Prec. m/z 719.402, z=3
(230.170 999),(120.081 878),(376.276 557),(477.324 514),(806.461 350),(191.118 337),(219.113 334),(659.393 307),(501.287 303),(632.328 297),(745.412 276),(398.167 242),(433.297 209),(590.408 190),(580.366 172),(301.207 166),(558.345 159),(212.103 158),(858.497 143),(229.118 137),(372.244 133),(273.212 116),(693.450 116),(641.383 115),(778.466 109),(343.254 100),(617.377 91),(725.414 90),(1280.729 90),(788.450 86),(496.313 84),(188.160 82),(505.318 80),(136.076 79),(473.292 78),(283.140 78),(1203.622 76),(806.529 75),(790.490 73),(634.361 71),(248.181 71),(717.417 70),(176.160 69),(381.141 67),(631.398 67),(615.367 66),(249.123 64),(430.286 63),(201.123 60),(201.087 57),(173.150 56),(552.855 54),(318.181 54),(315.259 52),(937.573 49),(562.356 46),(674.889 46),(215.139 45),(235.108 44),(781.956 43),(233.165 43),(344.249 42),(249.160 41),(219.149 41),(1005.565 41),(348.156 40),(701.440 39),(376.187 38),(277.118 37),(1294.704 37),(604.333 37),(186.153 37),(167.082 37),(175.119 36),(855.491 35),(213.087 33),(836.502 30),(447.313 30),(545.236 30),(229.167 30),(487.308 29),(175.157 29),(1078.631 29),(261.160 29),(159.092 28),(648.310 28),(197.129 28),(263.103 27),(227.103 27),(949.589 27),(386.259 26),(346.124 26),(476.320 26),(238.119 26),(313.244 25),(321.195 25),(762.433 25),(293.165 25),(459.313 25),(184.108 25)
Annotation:
y1	376.276
y2	505.318
y3	634.361
y4++	496.313
y5++	552.855
y6++	617.377
y7++	674.889
y8++	725.414
y9++	781.956
y10++	855.491
b2	219.113
b3	318.181
y2-H2O	487.308
a2	191.118
int TDE	346.124
int FVE	376.187
imm. F	120.081
whole tag	230.170
Sequences that fit:
1. AFVEFLTDEIK(tmt)EEK(tmt) - almost certain
Modifications: a TMT 6/10/11-plex tag on K11 and a TMT 6/10/11-plex tag on K14
Elemental formula: C94[13C]8H160N18[15N]2O30
Theoretical neutral mass: 2155.1818 Da
Precursor neutral mass: 2155.184 Da
Order not shown by the fragments: A1-F2

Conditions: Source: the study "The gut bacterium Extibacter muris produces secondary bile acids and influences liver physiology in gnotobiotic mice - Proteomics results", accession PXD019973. The sample is from Mus musculus. Conditions of this sample: material: liver. Enzymatic digestion was performed using trypsin. Measured on Q Exactive HF.